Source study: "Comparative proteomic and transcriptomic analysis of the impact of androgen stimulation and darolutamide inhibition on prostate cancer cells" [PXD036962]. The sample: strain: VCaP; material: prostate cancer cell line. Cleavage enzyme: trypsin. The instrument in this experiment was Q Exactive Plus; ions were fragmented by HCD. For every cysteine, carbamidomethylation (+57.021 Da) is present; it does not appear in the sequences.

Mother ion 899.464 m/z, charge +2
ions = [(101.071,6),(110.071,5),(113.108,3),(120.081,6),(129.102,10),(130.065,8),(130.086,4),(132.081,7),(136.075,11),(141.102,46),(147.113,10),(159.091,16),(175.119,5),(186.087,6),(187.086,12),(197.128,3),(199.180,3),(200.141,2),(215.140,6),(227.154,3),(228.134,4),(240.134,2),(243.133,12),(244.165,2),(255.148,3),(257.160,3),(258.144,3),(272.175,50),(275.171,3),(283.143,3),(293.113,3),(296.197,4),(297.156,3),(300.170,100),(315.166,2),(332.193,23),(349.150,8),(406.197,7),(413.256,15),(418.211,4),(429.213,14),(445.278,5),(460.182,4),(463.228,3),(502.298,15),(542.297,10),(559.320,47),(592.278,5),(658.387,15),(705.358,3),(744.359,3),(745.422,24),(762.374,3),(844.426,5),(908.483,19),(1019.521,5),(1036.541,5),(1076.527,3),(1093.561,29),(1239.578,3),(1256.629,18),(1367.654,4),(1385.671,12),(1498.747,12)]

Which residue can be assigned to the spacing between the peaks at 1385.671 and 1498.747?
The gap is 113.076, which matches leucine or isoleucine (L/I), residue mass 113.084.

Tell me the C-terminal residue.
Lysine, symbol K.

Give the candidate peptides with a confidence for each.
IWLEYGQYSVGGIGQK 99%

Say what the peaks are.
300.170: b2 | 272.175: a2 | 559.320: y6 | 1093.561: y11 | 745.422: y8 | 332.193: y3 | 908.483: y9 | 1256.629: y12 | 159.091: imm(W) | 502.298: y5 | 413.256: b3 | 658.387: y7 | 429.213: internal WLE | 1498.747: y14 | 1385.671: y13 | 243.133: internal LE | 136.075: imm(Y) | 147.113: y1 | 129.102: y1-H2O | 542.297: b4 | 349.150: internal YGQ | 406.197: internal LEY | 186.087: internal GQ | 101.071: imm(Q) | 215.140: internal LE-CO | 1019.521: y10-NH3 | 445.278: y4 | 1036.541: y10 | 592.278: internal WLEY | 130.086: y1-NH3 | 1367.654: y13-H2O | 228.134: internal GGI | 275.171: y2 | 762.374: b6 | 258.144: y2-NH3 | 293.113: internal EY | 1076.527: y11-NH3 | 705.358: b5 | 257.160: y2-H2O | 315.166: y3-NH3

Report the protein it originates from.
Spliceosome associated factor 3, U4/U6 recycling protein (SART3, Q15020), residues 185 to 200.